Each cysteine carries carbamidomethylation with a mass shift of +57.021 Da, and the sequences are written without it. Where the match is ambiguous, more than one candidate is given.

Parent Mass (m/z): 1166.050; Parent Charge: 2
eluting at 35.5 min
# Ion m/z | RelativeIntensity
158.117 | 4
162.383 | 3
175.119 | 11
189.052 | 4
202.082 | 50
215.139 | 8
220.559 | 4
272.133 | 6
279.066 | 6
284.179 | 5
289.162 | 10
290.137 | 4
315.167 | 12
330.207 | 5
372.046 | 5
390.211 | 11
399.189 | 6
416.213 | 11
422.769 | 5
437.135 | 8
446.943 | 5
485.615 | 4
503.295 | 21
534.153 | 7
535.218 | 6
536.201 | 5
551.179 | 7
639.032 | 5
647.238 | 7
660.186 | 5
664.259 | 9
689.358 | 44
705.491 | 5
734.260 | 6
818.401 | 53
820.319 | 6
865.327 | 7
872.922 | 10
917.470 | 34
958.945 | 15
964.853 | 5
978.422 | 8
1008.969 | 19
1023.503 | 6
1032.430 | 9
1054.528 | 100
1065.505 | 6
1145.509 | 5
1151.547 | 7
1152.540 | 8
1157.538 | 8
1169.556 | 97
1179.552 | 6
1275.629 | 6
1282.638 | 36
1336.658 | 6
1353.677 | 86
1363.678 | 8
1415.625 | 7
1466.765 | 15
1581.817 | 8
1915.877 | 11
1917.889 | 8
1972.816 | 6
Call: SNITGDM[Dioxidation]NIAIDHVEGELTNR - 85%
PTMs: dioxidation on M7 | Chemical formula: C94H155N29O38S | Calculated mass: 2330.0809 Da | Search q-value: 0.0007 | Neutral mass: 2330.085 Da
Peak labels: 1054.53 y9; 1169.56 y10; 1353.68 y12; 818.40 y7; 202.08 b2; 689.36 y6; 1282.64 y11; 917.47 y8; 503.30 y4; 1008.97 y18^2; 1466.77 y13; 315.17 b3; 1915.88 y17; 390.21 y3; 175.12 y1; 416.21 b4; 289.16 y2; 1032.43 b10-NH3; 1157.54 prec-NH3^2; 978.42 b9; 437.14 TGDM[Dioxidation] internal; 1152.54 y10-NH3; 215.14 IT internal; 1151.55 y10-H2O; 279.07 DM[Dioxidation] internal; 1336.66 y12-NH3; 399.19 b4-NH3; 734.26 b7-NH3; 1065.51 y19^2; 272.13 y2-NH3; 1145.51 b11-NH3

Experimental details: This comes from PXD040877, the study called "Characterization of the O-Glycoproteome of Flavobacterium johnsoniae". The sample derives from Flavobacterium johnsoniae UW101. Sample details: strain: UW101; extract: SDS-PAGE gel bands, trypsin digest. The enzyme used for digestion was trypsin. Acquisition was done on Orbitrap Fusion Lumos.